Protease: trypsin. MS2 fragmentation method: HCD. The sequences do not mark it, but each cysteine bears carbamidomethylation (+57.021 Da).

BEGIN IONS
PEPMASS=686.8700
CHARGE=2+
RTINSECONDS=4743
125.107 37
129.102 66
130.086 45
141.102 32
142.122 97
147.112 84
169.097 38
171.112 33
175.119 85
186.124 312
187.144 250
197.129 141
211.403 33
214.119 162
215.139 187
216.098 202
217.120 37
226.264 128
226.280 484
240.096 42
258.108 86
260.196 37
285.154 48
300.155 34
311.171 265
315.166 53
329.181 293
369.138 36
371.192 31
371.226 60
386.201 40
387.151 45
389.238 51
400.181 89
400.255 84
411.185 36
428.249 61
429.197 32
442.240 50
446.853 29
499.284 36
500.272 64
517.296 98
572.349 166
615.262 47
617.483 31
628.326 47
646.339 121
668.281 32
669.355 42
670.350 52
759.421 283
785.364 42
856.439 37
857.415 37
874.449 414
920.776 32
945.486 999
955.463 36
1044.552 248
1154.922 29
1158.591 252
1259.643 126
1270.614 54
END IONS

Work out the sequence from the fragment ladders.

The 2+ precursor at m/z 686.8700 corresponds to a neutral mass of 1371.725 Da.

y fragments, read from the C-terminus, starting with one water and one proton (19.018):
y1 147.112: +128.094 = K
y2 260.196: +113.084 = L/I
y3 389.238: +129.042 = E
y4 517.296: +128.058 = Q
y5 646.339: +129.043 = E
y6 759.421: +113.082 = L/I
y7 874.449: +115.028 = D
y8 945.486: +71.037 = A
y9 1044.552: +99.066 = V
y10 1158.591: +114.039 = N
y11 1259.643: +101.052 = T
From the end of the y ladder to the whole peptide (MH+): 113.09 = L/I

b series (read from the N-terminus; start 1.007, a proton):
b2 215.139: +214.132 = a gap (could be L/I + T, in either order)
b3 329.181: +114.042 = N
b4 428.249: +99.068 = V
b5 499.284: +71.035 = A
b? 856.439: +357.155 = a gap that this step does not resolve

Matched peptide: ITNVADIEQELK. Calculated mass: 1371.725 Da. The ladders do not distinguish L from I.

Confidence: 0.99
Assignments:
m/z 147.11: y1
m/z 260.20: y2
m/z 389.24: y3
m/z 517.30: y4
m/z 646.34: y5
m/z 759.42: y6
m/z 874.45: y7
m/z 945.49: y8
m/z 1044.55: y9
m/z 1158.59: y10
m/z 1259.64: y11
m/z 215.14: b2
m/z 329.18: b3
m/z 428.25: b4
m/z 499.28: b5
m/z 856.44: b8
m/z 129.10: y1-H2O
m/z 130.09: y1-NH3
m/z 371.23: y3-H2O
m/z 500.27: y4-NH3
m/z 628.33: y5-H2O
m/z 857.42: y7-NH3
m/z 197.13: b2-H2O
m/z 311.17: b3-H2O
m/z 187.14: a2
m/z 400.26: a4
m/z 171.11: int. VA
m/z 186.12: int. NV-CO
m/z 214.12: int. NV
m/z 216.10: int. TN
m/z 240.10: int. EQ-H2O
m/z 258.11: int. EQ
m/z 285.15: int. NVA
m/z 300.16: int. ADI
m/z 315.17: int. TNV
m/z 369.14: int. EQE-H2O
m/z 371.19: int. IEQ
m/z 386.20: int. TNVA
m/z 387.15: int. EQE
m/z 400.18: int. NVAD
m/z 429.20: int. ADIE